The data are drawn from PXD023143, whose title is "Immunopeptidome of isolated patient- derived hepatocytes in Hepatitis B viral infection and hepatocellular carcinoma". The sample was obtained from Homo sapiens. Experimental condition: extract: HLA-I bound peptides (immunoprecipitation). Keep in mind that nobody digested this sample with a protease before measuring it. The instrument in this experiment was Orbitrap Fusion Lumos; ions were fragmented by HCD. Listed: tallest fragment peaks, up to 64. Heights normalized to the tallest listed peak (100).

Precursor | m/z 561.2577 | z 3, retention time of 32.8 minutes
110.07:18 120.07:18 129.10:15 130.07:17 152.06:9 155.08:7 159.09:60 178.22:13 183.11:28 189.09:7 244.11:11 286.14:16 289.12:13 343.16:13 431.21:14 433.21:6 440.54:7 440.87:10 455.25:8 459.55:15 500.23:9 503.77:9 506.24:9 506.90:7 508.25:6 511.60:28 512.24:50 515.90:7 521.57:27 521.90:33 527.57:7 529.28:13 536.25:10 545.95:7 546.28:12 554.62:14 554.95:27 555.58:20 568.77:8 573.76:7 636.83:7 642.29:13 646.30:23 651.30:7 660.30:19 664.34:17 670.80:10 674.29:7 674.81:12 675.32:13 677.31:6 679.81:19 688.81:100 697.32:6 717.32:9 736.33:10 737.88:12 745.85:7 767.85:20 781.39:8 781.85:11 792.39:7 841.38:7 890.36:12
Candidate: [Gln->pyro-Glu]-QVSTHKQSESSHGWT
Confidence: very strong
Modified residues: cyclisation to pyroglutamate on the N-terminus
Bonds covered: 10 of 14
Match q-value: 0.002
Observed mass: 1680.751 Da
Fragment matches:
110.07,immonium H
120.07,y1
159.09,immonium W
183.11,a2
189.09,int(ST)
244.11,int(GW)
500.23,y4
508.25,a5
536.25,b5
555.58,precursor-NH3+++
573.76,y10++
642.29,y11++
651.30,b12-H2O++
660.30,b12++
664.34,b6
674.29,y6
679.81,b13-H2O++
688.81,b13++
736.33,y13++
781.85,b14++
792.39,b7
841.38,precursor++
890.36,y8